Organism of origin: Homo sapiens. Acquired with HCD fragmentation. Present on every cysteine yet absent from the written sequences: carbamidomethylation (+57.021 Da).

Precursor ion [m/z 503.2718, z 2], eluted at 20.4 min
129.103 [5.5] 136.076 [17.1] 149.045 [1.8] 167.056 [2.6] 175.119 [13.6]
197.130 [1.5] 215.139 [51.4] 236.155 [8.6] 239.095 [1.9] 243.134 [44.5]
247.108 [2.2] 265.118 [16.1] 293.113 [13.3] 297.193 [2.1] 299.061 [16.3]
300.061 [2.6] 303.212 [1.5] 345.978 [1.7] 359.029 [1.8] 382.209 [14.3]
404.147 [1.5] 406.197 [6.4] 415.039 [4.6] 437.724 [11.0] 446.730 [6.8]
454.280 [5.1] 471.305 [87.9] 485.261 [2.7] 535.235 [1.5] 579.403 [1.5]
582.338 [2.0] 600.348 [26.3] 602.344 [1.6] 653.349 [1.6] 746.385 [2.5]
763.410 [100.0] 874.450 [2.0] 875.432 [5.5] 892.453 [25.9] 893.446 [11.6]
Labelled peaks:
y6 763.410
y4 471.305
a2 215.139
b2 243.134
y5 600.348
y7 892.453
imm(Y) 136.076
internal EY-CO 265.118
y6(2+) 382.209
y1 175.119
internal EY 293.113
y7-H2O(2+) 437.724
y4(2+) 236.155
y7(2+) 446.730
b3 406.197
y7-NH3 875.432
y4-NH3 454.280
y6-NH3 746.385
internal PAK 297.193
y5-H2O 582.338
y7-H2O 874.450
y2 303.212
b4 535.235
Peptide call: LEYEPAKR
Confidence: confident, 99%
Mods: none
Formula: C45H72N12O14
Calculated monoisotopic mass: 1004.5291 Da
Precursor mass error: -0.0 ppm
Matched intensity: 88%
Bond coverage: 6 of 7
Neutral mass: 1004.529 Da